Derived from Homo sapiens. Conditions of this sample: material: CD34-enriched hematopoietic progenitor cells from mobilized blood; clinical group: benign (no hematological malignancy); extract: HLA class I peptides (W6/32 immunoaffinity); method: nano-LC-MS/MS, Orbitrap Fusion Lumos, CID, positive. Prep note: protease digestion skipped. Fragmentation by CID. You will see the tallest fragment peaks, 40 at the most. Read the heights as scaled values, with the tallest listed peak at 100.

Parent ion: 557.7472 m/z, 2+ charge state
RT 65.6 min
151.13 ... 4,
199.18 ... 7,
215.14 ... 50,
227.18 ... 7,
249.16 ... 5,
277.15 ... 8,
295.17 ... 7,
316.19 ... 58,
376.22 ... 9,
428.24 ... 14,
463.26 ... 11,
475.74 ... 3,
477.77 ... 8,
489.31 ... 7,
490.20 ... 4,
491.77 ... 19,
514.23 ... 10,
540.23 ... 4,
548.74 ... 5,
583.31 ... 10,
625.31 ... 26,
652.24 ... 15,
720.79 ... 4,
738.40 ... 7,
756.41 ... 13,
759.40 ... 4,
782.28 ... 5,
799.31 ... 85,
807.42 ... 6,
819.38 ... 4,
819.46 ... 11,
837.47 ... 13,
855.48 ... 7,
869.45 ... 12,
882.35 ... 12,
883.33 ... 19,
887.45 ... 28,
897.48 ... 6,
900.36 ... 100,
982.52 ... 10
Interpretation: YNMDQFTPV
Conf.: 0.90
Modifications: none
Formula: C50H71N11O16S
Theoretical neutral mass: 1113.4801 Da
Error: -0.2 ppm
Share of listed intensity explained: 57%
Backbone bonds with an ion: 3 of 8
Protein match: F-actin-capping protein subunit alpha-1 (CAPZA1, P52907)
Marked peaks: 215.14 -> y(2) | 316.19 -> y(3) | 463.26 -> y(4) | 652.24 -> b(5) | 799.31 -> b(6) | 900.36 -> b(7) | 819.38 -> y(7)-H2O | 782.28 -> b(6)-NH3 | 882.35 -> b(7)-H2O | 883.33 -> b(7)-NH3 | 548.74 -> precursor-H2O++
Likely also present: IIMPHNIYL, charge 2, m/z 557.31; its peaks: 227.18 -> b(2) | 295.17 -> y(2) | 756.41 -> y(6) | 819.46 -> b(7) | 887.45 -> y(7) | 982.52 -> b(8)